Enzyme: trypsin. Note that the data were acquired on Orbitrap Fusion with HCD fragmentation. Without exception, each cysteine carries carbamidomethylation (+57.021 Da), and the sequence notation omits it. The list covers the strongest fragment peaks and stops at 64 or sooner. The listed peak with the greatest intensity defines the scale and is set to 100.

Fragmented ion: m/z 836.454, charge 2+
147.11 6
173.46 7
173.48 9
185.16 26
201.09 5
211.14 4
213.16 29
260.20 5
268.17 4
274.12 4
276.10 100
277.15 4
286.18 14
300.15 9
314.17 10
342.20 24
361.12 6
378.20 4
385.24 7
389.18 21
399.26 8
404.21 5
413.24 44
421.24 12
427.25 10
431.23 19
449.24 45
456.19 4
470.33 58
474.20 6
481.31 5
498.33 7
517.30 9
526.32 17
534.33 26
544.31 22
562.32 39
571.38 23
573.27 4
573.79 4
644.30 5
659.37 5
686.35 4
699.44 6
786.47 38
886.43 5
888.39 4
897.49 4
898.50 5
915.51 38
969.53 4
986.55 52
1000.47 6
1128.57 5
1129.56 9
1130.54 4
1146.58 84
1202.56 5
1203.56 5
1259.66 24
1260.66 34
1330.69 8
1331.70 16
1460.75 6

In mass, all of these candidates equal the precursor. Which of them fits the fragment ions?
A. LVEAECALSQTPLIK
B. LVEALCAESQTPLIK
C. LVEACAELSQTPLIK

Pick B, LVEALCAESQTPLIK. Counting the matched b and y ions gives 13 for A, 19 for B and 15 for C.

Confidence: very strong, 99%
Fragment matches: 147.11 is y1; 185.16 is a2; 201.09 is int. EA; 211.14 is int. PL; 213.16 is b2; 260.20 is y2; 274.12 is int. LC; 300.15 is int. VEA; 314.17 is int. EAL; 342.20 is b3; 361.12 is int. CAE; 385.24 is a4; 413.24 is b4; 470.33 is y4; 474.20 is int. EALC; 498.33 is a5; 526.32 is b5; 571.38 is y5; 573.79 is y10(2+); 686.35 is b6; 699.44 is y6; 786.47 is y7; 886.43 is b8; 897.49 is y8-H2O; 915.51 is y8; 986.55 is y9; 1128.57 is y10-H2O; 1129.56 is y10-NH3; 1146.58 is y10; 1202.56 is b11; 1203.56 is b11 iso1; 1259.66 is y11; 1260.66 is y11 iso1; 1330.69 is y12